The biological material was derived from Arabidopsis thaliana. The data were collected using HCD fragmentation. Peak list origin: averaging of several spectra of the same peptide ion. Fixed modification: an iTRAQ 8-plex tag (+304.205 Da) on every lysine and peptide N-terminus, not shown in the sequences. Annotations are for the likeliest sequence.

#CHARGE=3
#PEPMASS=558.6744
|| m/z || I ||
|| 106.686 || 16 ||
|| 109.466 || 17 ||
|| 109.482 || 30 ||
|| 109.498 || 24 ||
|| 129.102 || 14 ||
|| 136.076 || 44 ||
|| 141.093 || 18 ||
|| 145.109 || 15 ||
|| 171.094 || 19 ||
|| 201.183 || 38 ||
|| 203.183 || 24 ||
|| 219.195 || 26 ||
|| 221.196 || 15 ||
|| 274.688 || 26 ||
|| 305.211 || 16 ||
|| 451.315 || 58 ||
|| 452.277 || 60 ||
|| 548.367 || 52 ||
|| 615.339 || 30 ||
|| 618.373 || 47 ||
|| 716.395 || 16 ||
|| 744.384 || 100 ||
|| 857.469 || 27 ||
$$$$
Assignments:
* 136.076 = imm Y
* 274.688 = y2 2+
* 305.211 = intact tag
* 451.315 = y1
* 452.277 = b1
* 548.367 = y2
* 615.339 = b2
* 716.395 = a3
* 744.384 = b3
* 857.469 = b4
Putative peptide: FYEILGVPK [high, 99%]
Modifications: only the fixed ones; Elemental formula: C67[13C]14H128N16[15N]2O19; Matched intensity: 59%; Residues the ladder does not order: L5-V7